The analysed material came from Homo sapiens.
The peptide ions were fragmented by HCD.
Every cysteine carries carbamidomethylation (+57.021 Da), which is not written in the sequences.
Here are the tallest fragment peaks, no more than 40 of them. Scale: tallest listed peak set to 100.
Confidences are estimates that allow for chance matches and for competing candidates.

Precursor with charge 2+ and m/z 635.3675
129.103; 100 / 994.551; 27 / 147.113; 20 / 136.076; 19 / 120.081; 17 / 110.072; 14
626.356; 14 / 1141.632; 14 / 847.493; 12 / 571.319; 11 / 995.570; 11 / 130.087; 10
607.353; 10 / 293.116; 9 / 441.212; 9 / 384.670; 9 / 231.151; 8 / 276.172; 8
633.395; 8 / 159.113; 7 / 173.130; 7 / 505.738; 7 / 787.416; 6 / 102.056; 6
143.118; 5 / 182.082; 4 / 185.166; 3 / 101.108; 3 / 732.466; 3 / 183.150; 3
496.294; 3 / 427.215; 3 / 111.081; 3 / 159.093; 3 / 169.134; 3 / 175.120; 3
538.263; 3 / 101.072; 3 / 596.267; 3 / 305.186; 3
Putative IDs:
* KFFDVSKLGTK: 99%
Theoretical neutral mass: 1268.7129 Da | Matched intensity: 61% | Bonds covered: 7 of 10 | Taxon: Homo sapiens | Precursor neutral mass: 1268.720 Da | Order not fixed by the main ion series: S6-L8, G9-T10
Assignments: [(147.11, "y1+ +K"), (305.19, "y3+ +GT"), (633.40, "y6+ +SKL"), (732.47, "y7+ +V"), (847.49, "y8+ +D"), (994.55, "y9+ +F"), (1141.63, "y10+ +F"), (571.32, "y10++"), (276.17, "b2+ +KF"), (538.26, "b4+ +FD"), (129.10, "y1-H2O+"), (130.09, "y1-NH3+"), (101.11, "a1+"), (626.36, "precursor-H2O++"), (120.08, "imm F")]